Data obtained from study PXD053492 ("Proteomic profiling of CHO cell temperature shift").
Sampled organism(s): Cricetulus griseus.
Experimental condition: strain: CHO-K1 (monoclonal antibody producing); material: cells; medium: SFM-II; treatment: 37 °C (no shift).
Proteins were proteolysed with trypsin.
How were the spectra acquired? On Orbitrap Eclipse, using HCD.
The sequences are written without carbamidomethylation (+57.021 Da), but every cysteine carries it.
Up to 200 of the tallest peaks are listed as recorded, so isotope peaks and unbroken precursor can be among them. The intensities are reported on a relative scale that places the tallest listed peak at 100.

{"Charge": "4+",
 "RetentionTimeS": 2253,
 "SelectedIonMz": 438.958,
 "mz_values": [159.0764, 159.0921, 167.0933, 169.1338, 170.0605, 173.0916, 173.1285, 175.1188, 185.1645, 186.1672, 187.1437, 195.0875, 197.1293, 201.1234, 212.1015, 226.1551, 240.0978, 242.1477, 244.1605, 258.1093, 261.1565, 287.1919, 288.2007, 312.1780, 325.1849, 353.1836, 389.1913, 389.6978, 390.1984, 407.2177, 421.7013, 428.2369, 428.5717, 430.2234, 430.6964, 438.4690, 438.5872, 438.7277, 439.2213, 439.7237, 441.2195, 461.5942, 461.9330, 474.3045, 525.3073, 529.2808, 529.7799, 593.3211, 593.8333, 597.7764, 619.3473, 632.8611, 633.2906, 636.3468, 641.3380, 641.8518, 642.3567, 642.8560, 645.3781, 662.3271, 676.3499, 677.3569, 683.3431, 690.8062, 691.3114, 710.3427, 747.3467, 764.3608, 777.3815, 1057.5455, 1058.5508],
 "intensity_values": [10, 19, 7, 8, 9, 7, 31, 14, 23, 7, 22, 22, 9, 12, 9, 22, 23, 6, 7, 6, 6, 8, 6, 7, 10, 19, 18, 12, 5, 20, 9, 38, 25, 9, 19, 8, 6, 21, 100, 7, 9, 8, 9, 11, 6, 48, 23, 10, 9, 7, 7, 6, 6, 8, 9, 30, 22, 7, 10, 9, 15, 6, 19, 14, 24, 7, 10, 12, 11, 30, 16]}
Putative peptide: ASTLDAHEEASSIEHR
ID confidence: 90%
Monoisotopic mass: 1751.8075 Da; Bond coverage: 9 of 15; Residues whose order the peaks leave open: A1-S2, H7-S11, S12-I13
Peak labels: 159.0764: b(2), 175.1188: y(1), 312.1780: y(2), 441.2195: y(3), 597.7764: y(10)^2, 633.2906: y(11)^2, 641.3380: y(5), 690.8062: y(12)^2, 747.3467: y(13)^2